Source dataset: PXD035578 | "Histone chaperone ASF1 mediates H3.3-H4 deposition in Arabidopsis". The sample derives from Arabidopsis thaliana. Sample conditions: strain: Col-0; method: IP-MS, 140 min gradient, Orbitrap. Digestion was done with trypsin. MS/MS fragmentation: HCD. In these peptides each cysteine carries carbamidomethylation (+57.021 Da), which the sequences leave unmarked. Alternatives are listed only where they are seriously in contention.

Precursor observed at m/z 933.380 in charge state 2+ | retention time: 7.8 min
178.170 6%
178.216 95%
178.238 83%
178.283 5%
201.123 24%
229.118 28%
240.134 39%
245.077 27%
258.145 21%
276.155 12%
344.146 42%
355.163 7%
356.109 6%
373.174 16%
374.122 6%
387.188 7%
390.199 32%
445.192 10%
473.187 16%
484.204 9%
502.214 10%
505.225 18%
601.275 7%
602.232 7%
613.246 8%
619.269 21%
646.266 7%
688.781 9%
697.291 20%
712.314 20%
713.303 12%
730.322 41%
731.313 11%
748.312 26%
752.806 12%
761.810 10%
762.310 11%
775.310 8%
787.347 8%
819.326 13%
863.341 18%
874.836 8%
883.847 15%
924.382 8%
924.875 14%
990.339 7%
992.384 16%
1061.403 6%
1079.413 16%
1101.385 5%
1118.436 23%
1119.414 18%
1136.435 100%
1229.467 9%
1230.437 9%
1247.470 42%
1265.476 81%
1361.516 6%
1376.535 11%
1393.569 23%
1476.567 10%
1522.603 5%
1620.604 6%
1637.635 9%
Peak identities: y2 (276.155), y3 (390.199), y4 (505.225), y5 (619.269), y6 (748.312), y7 (863.341), y8 (992.384), y9 (1079.413), y10 (1136.435), y11 (1265.476), y12 (1393.569), y12++ (697.291), y13 (1522.603), y13++ (761.810), y14 (1637.635), y14++ (819.326), y15++ (883.847), b2 (229.118), b3 (344.146), b4 (473.187), b5 (601.275), b6 (730.322), b7 (787.347), b9++ (502.214), b10 (1118.436), b12 (1361.516), b13 (1476.567), y2-H2O (258.145), y3-NH3 (373.174), y9-H2O (1061.403), y10-NH3 (1119.414), y12-NH3 (1376.535), y12-NH3++ (688.781), y13-H2O++ (752.806), y14-NH3 (1620.604), y15-H2O++ (874.836), b6-H2O (712.314), b6-NH3 (713.303), b11-H2O (1229.467), a2 (201.123), a4 (445.192), p-H2O++ (924.382), p-NH3++ (924.875), int ED (245.077), int EDE-H2O (356.109), int EDE (374.122), int EKE (387.188), y13++ M+1 (762.310)
Suggested sequence: VEDEKEGSEDENDNEK [99%]
Calculated monoisotopic mass: 1864.7446 Da; Share of listed intensity explained: 72%; Bond coverage: 14 of 15; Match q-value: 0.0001; Order taken from the database: E15-K16